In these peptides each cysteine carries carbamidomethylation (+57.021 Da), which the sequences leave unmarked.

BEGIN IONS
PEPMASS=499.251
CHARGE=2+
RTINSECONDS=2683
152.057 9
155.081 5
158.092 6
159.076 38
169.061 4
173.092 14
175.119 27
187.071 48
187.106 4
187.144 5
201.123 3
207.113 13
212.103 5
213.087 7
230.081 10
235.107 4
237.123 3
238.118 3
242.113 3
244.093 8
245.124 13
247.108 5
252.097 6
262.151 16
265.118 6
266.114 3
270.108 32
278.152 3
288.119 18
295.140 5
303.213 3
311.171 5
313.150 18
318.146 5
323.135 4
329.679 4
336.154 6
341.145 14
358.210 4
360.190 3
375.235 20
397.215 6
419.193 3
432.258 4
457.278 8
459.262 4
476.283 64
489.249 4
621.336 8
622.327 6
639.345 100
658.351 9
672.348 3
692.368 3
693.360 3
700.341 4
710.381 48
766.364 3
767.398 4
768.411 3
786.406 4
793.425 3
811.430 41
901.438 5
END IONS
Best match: GETAYTISR [99%]
Modified residues: none | Intensity explained: 78% | Backbone bonds with an ion: 7 of 8 | Taxon: Ruegeria pomeroyi | Precursor neutral mass: 996.487 Da | Residues the ladder does not order: G1-E2
Fragment ions: 155.08 (int. TA-H2O); 158.09 (y(1)-NH3); 159.08 (a(2)); 169.06 (b(2)-H2O); 173.09 (int. TA); 175.12 (y(1)); 187.07 (b(2)); 201.12 (int. IS); 207.11 (int. AY-CO); 235.11 (int. AY); 237.12 (int. YT-CO); 245.12 (y(2)-NH3); 247.11 (int. YT-H2O); 262.15 (y(2)); 265.12 (int. YT); 270.11 (b(3)-H2O); 288.12 (b(3)); 311.17 (y(5)-H2O++); 318.15 (int. TAY-H2O); 336.15 (int. TAY); 341.15 (b(4)-H2O); 358.21 (y(3)-NH3); 375.24 (y(3)); 397.22 (y(7)-H2O++); 476.28 (y(4)); 621.34 (y(5)-H2O); 639.35 (y(5)); 692.37 (y(6)-H2O); 693.36 (y(6)-NH3); 710.38 (y(6)); 793.43 (y(7)-H2O); 811.43 (y(7))

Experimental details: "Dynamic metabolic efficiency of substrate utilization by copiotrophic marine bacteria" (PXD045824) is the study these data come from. Species listed for the study: Alteromonas macleodii and Ruegeria pomeroyi DSS-3. Digestion protease: trypsin. For these measurements the instrument was Orbitrap Fusion.